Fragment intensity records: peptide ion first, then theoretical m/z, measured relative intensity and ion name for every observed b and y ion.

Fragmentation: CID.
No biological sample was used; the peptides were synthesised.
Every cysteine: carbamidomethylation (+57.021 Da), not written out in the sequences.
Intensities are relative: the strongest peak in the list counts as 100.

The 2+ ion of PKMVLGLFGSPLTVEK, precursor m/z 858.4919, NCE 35
(276.155 | 2) "y2"
(357.195 | 6) "b3"
(375.224 | 5) "y3"
(456.264 | 14) "b4"
(472.275 | 4) "b9^2+"
(476.271 | 6) "y4"
(569.348 | 33) "b5"
(589.356 | 2) "y5"
(626.369 | 12) "b6"
(671.384 | 2) "b13^2+"
(686.408 | 25) "y6"
(720.918 | 3) "b14^2+"
(739.453 | 60) "b7"
(745.918 | 2) "y14^2+"
(773.440 | 24) "y7"
(785.439 | 13) "b15^2+"
(809.965 | 8) "y15^2+"
(830.462 | 77) "y8"
(886.522 | 54) "b8"
(943.543 | 20) "b9"
(977.530 | 81) "y9"
(1030.575 | 22) "b10"
(1090.614 | 22) "y10"
(1147.636 | 100) "y11"
(1240.712 | 9) "b12"
(1260.720 | 51) "y12"
(1341.760 | 10) "b13"
(1359.788 | 17) "y13"
(1440.828 | 15) "b14"
(1490.829 | 21) "y14"
(1569.871 | 5) "b15"

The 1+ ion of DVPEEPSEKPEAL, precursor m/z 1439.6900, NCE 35
(429.234 | 4) "y4"
(557.329 | 32) "y5"
(570.241 | 4) "b5"
(686.372 | 7) "y6"
(870.457 | 100) "y8"
(883.368 | 25) "b8"
(999.499 | 14) "y9"
(1011.463 | 7) "b9"
(1225.595 | 68) "y11"
(1237.558 | 7) "b11"
(1308.595 | 11) "b12"
(1324.663 | 21) "y12"

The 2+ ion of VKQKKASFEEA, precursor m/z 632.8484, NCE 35
(219.098 | 1) "y2"
(228.171 | 7) "b2"
(348.140 | 3) "y3"
(356.229 | 12) "b3"
(385.748 | 1) "b7^2+"
(459.282 | 4) "b8^2+"
(484.324 | 11) "b4"
(495.209 | 2) "y4"
(519.267 | 9) "y9^2+"
(523.803 | 44) "b9^2+"
(582.241 | 4) "y5"
(583.314 | 35) "y10^2+"
(588.325 | 100) "b10^2+"
(612.419 | 20) "b5"
(653.278 | 3) "y6"
(683.456 | 10) "b6"
(770.488 | 8) "b7"
(781.373 | 24) "y7"
(909.468 | 23) "y8"
(917.557 | 11) "b8"
(1037.526 | 26) "y9"
(1046.599 | 10) "b9"

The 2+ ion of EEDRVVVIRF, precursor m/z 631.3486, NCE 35
(322.187 | 4) "y2"
(435.271 | 6) "y3"
(444.793 | 76) "y7^2+"
(470.759 | 3) "b8^2+"
(502.306 | 100) "y8^2+"
(530.221 | 6) "b4"
(534.340 | 16) "y4"
(548.809 | 60) "b9^2+"
(566.827 | 36) "y9^2+"
(633.408 | 1) "y5"
(728.357 | 6) "b6"
(732.477 | 15) "y6"
(827.426 | 13) "b7"
(940.510 | 12) "b8"

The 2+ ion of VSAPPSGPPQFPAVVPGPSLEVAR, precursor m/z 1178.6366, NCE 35
(596.304 | 1) "b7"
(771.436 | 1) "y7"
(828.457 | 1) "y8"
(880.988 | 18) "y17^2+"
(909.499 | 2) "y18^2+"
(918.468 | 2) "b10"
(925.510 | 76) "y9"
(1001.541 | 1) "y20^2+"
(1024.579 | 19) "y10"
(1050.068 | 100) "y21^2+"
(1065.536 | 12) "b11"
(1085.586 | 21) "y22^2+"
(1123.647 | 3) "y11"
(1129.102 | 1) "y23^2+"
(1233.626 | 1) "b13"
(1291.737 | 17) "y13"
(1332.695 | 12) "b14"
(1431.763 | 38) "b15"
(1438.805 | 5) "y14"
(1585.837 | 1) "b17"
(1663.917 | 1) "y16"
(1760.969 | 4) "y17"
(1817.991 | 1) "y18"